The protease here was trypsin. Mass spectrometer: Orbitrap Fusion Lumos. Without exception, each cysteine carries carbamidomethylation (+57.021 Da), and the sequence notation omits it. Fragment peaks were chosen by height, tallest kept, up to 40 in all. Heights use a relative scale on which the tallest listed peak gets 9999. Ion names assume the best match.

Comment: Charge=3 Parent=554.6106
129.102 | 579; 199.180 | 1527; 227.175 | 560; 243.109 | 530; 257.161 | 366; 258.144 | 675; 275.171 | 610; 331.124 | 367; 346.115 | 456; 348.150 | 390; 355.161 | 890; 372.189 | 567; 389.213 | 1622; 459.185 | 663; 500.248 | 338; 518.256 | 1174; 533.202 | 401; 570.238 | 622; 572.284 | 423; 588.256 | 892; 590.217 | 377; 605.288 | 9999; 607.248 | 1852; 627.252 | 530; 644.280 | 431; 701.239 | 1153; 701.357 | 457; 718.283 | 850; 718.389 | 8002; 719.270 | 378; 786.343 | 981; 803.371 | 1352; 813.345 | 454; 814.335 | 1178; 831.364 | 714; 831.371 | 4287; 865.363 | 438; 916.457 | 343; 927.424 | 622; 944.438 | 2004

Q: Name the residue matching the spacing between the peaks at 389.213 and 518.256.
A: Measured gap 129.043 versus residue mass 129.043: a match to glutamate (E).

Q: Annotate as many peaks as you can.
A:
mz,ion
275.17,y(2)
389.21,y(3)
518.26,y(4)
605.29,y(5)
533.20,b(4)
718.28,b(6)
831.36,b(7)
129.10,y(1)-H2O
257.16,y(2)-H2O
258.14,y(2)-NH3
372.19,y(3)-NH3
500.25,y(4)-H2O
588.26,y(5)-NH3
355.16,b(3)-H2O
814.34,b(7)-NH3
927.42,b(8)-NH3
803.37,a(7)
199.18,internal-LL-CO
227.18,internal-LL
243.11,internal-NQ
331.12,internal-SEN
346.12,internal-CGQ
459.19,internal-SENQ

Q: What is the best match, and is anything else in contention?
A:
#1 DKECGQLLISENQK | high